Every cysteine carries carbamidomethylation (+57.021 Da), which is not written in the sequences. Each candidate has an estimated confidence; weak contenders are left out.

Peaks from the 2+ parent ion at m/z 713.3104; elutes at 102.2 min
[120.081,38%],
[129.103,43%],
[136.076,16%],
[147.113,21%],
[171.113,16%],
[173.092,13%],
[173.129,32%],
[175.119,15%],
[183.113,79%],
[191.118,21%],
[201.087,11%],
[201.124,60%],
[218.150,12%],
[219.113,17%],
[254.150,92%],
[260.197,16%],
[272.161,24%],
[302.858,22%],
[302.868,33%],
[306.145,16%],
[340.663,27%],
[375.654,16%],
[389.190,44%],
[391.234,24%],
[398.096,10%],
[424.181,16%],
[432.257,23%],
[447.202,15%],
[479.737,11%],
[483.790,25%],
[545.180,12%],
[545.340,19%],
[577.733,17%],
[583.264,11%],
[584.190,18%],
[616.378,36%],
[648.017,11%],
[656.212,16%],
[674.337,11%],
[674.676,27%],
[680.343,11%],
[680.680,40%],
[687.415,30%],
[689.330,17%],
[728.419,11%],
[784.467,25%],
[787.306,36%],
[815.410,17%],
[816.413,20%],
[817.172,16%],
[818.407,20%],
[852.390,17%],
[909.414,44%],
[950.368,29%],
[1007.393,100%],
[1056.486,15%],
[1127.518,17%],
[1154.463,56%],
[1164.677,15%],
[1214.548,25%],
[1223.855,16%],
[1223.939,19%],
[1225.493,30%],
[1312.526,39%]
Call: ISAFGYLECS[Phospho]AK
Match confidence: 99%
Modified residues: phosphorylation on S10 | Precursor error: +1.1 ppm | Intensity explained: 58% | Protein: Rho-related GTP-binding protein RhoC (RHOC, P08134) | Protein positions: 151-162 | Taxon: Homo sapiens
Explained peaks:
- 1007.393: y8
- 254.150: b3-H2O
- 183.113: b2-H2O
- 201.124: b2
- 1154.463: y9
- 909.414: y8-H3PO4
- 129.103: y1-H2O
- 1312.526: y11
- 120.081: imm(F)
- 787.306: y6
- 173.129: a2
- 1225.493: y10
- 950.368: y7
- 1214.548: y11-H3PO4
- 272.161: b3
- 147.113: y1
- 191.118: internal-AF-CO
- 577.733: y9++
- 1127.518: y10-H3PO4
- 689.330: y6-H3PO4
- 852.390: y7-H3PO4
- 219.113: internal-AF
- 656.212: y5-H2O
- 136.076: imm(Y)
- 306.145: internal-SAF
- 447.202: y4-H3PO4
- 1056.486: y9-H3PO4
- 545.180: y4
- 218.150: y2

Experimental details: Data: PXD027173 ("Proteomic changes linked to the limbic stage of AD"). The sample was taken from Homo sapiens. Sample conditions: material: brain tissue, entorhinal cortex; clinical group: Alzheimer's disease (Braak stage III-IV); extract: Fe(III)-IMAC phosphopeptide enrichment. Digestion was done with trypsin. Data were collected with HCD fragmentation on Q Exactive HF.